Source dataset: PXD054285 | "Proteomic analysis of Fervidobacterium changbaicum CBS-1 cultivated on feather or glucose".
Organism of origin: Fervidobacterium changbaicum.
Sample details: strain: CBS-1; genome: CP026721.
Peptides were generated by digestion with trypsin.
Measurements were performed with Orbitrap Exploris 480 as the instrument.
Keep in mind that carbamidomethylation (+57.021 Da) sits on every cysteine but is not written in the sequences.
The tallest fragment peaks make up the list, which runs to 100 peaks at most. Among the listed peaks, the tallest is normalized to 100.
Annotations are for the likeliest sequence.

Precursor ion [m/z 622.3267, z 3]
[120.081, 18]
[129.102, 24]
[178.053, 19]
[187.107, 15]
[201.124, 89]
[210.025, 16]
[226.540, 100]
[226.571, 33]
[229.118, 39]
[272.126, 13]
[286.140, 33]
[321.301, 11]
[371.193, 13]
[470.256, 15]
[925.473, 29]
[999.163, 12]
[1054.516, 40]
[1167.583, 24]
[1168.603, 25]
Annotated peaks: imm F (120.081) | a2 (201.124) | b2 (229.118) | internal-GVD (272.126) | b3 (286.140) | internal-GVDV (371.193) | y8 (925.473) | y9 (1054.516)
Best candidate: DLGVDVVIESTGKFTER (strong)
Theoretical neutral mass: 1863.9578 Da
Error: +0.2 ppm
Matched intensity: 48%
Bond coverage: 4 of 16
Measured neutral mass: 1863.958 Da
Residues the ladder does not order: D1-L2, V4-I8, S10-R17